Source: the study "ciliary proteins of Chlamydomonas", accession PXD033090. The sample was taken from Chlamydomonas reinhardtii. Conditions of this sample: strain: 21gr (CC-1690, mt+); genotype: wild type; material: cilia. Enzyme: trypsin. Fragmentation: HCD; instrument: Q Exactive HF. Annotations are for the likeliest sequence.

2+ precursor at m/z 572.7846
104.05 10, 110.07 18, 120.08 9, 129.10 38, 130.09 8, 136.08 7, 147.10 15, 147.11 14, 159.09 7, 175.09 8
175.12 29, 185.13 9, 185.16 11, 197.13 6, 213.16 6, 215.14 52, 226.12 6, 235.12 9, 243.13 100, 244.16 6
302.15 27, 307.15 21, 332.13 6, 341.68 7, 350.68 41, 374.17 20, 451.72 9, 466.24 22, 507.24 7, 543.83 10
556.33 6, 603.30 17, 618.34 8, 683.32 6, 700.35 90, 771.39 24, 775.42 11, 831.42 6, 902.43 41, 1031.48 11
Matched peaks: 104.05 (Imm-M); 110.07 (Imm-H); 120.08 (Imm-F); 175.12 (y1); 215.14 (a2); 235.12 (int(PH)); 243.13 (b2); 302.15 (y5^2); 332.13 (int(EMA)); 341.68 (y6-H2O^2); 350.68 (y6^2); 374.17 (b3); 451.72 (y8^2); 466.24 (y4); 507.24 (y9-H2O^2); 603.30 (y5); 683.32 (y6-NH3); 700.35 (y6); 771.39 (y7); 902.43 (y8); 1031.48 (y9)
Call: IEMAPHGSFR
Estimated probability: 99%
Precursor error: +4.5 ppm
Matched intensity: 73%
From protein: Uncharacterized protein (CHLRE_01g025400v5, A0A2K3E6E5)
Neutral mass: 1143.555 Da